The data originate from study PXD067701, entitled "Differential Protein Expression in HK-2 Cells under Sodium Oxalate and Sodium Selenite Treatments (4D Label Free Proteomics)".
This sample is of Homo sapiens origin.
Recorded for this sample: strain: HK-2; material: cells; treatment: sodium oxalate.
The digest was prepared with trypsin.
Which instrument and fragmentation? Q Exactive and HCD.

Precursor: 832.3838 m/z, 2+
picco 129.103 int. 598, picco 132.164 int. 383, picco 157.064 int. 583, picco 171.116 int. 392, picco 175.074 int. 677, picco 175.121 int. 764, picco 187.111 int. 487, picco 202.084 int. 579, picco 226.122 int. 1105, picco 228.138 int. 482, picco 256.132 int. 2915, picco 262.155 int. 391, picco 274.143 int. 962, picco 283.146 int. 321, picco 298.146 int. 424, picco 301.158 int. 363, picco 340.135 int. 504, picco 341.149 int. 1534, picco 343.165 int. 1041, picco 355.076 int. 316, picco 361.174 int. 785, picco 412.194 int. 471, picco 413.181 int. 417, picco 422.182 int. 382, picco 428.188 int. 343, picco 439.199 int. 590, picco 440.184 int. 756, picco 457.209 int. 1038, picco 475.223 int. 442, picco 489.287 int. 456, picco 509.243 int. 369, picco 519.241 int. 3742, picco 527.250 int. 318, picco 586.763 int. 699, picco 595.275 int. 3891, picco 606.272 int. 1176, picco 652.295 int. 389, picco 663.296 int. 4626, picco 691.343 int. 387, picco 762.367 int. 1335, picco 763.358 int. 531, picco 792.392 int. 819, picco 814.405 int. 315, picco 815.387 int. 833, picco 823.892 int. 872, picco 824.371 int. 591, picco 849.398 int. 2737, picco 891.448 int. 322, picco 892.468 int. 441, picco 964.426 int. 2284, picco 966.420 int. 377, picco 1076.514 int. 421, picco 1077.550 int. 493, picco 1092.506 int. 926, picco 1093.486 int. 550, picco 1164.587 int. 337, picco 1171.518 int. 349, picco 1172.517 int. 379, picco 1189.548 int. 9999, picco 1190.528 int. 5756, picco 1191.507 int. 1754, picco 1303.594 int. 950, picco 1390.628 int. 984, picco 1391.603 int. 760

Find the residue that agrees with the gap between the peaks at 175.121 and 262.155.
The residue matching the gap of 87.034 is serine (S), residue mass 87.032.

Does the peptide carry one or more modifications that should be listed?
Yes, it is modified: carbamidomethylation on C14.

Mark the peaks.
b(2)-H2O = 157.064; b(2) = 175.074; y(1) = 175.121; internal SV = 187.111; internal SN = 202.084; internal PQ = 226.122; b(3)-H2O = 256.132; y(2) = 262.155; b(3) = 274.143; internal PQD = 341.149; b(4)-H2O = 343.165; b(4) = 361.174; y(3) = 422.182; b(5)-H2O = 457.209; b(5) = 475.223; y(4) = 519.241; internal PQDSV = 527.250; y(11)-NH3++ = 586.763; y(11)++ = 595.275; y(5) = 606.272; y(12)++ = 652.295; y(6) = 663.296; y(7) = 762.367; y(8) = 849.398; y(9) = 964.426; y(11)-H2O = 1171.518; y(11)-NH3 = 1172.517; y(11) = 1189.548; y(12) = 1303.594; y(13) = 1390.628

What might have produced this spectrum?
SSVSNPQDSVGSPC[+57.0215]SR
Match confidence: firm, 99%

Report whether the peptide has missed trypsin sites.
No missed cleavages.

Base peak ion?
m/z 1189.548 is y(11): the last 11 residues (PQDSVGSPCSR), charge 1+.

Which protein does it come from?
Paxillin (PXN, P49023), residues 95 to 110.

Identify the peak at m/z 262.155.
The peak at m/z 262.155 comes from y(2), that is, the last 2 residues (SR), charge 1+.